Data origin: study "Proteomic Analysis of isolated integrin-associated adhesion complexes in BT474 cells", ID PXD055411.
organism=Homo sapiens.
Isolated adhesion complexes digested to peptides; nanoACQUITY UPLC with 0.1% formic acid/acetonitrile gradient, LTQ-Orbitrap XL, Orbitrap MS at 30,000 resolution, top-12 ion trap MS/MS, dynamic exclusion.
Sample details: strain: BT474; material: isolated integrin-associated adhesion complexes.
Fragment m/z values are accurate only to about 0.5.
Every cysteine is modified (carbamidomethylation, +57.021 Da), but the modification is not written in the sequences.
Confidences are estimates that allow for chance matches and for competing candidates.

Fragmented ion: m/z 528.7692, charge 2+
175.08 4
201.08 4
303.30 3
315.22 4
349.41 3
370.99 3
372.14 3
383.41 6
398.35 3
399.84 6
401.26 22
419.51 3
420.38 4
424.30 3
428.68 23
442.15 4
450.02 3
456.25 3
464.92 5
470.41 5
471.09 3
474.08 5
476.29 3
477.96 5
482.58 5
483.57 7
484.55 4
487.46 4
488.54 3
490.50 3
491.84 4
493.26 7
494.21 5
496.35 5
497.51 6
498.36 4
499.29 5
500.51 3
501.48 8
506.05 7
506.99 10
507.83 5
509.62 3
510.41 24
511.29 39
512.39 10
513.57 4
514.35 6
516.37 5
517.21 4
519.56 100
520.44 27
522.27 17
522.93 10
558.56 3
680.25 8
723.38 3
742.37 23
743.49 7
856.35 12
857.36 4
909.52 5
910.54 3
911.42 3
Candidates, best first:
* AKDLDP(ox)EPR (0.70)
* AKDLDPEP(ox)R (0.15)
* AENPEQQLK (0.05)
From protein: Protein sidekick-1 (SDK1, Q7Z5N4)
Location: 1318-1326
Peak annotations for the first candidate: y1+ at 175.08; y3+ at 401.26; y4+ at 514.35; y6+ at 742.37; y4-H2O+ at 496.35; prec-H2O++ at 519.56; y6+ iso1 at 743.49